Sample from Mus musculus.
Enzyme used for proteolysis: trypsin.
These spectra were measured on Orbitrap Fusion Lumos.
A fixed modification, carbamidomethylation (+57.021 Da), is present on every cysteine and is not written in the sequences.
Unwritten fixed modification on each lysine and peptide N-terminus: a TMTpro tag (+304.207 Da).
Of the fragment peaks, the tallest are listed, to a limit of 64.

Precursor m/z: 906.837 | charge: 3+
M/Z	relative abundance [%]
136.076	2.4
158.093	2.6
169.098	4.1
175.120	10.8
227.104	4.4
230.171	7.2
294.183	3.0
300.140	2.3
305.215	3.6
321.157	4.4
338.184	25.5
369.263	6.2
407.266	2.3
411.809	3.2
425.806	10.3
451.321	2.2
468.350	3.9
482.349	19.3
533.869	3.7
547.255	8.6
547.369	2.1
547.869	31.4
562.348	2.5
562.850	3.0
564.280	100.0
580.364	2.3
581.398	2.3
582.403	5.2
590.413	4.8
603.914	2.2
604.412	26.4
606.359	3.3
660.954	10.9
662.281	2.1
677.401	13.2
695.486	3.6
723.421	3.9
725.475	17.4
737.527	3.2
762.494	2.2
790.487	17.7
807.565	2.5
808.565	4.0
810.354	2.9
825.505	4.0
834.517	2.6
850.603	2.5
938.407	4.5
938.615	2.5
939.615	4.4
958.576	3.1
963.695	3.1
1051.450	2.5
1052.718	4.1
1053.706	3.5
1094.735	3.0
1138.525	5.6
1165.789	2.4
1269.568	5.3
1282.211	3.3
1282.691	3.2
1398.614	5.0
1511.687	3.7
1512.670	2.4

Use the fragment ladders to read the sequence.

Since the precursor at m/z 906.837 has charge 3+, its neutral mass is 2717.489 Da.

y series, C-terminal residue first, counted from water plus a proton (19.018):
y1 175.120: +156.102 = R
y2 338.184: +163.064 = Y
y4 564.280: +226.096 = a gap, perhaps E + P
y6 810.354: +246.074 = a gap, perhaps D + M
y7 938.407: +128.053 = Q
y9 1138.525: +200.118 = a gap, perhaps L/I + S, or T + V
y10 1269.568: +131.043 = M
y11 1398.614: +129.046 = E
y12 1511.687: +113.073 = L/I
Remainder from the last y ion to MH+: 1206.81 = an open gap

b series, N-terminal end first, starting from the mass of a proton (1.007):
b1 737.527: +736.520 = K(+304.21) with the terminal +304.21
b2 850.603: +113.076 = L/I
b3 963.695: +113.092 = L/I
b4 1094.735: +131.040 = M

From b 1094.735, y 1511.687 and the neutral mass: 113.08 = L/I

Result: KLLMLLEM<gap 200.118>Q<gap 246.074><gap 226.096>YR, incomplete where a mass is shown. L = Leu or Ile.

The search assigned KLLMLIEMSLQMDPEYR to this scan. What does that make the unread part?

200.118: SL, 200.116 by calculation
246.074: MD, 246.067 by calculation
226.096: PE, 226.095 by calculation
The whole peptide comes to 2717.482 Da, against 2717.489 measured.

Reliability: 0.99
Fragment matches:
136.076,Y immonium
158.093,y1-NH3
175.120,y1
227.104,int. PE
305.215,cleaved tag
321.157,y2-NH3
338.184,y2
369.263,b1++
425.806,b2++
482.349,b3++
547.255,y4-NH3
547.869,b4++
564.280,y4
604.412,b5++
660.954,b6++
662.281,y5-NH3
725.475,b7++
737.527,b1
810.354,y6
825.505,b9-H2O++
834.517,b9++
850.603,b2
938.407,y7
963.695,b3
1094.735,b4
1138.525,y9
1269.568,y10
1398.614,y11
1511.687,y12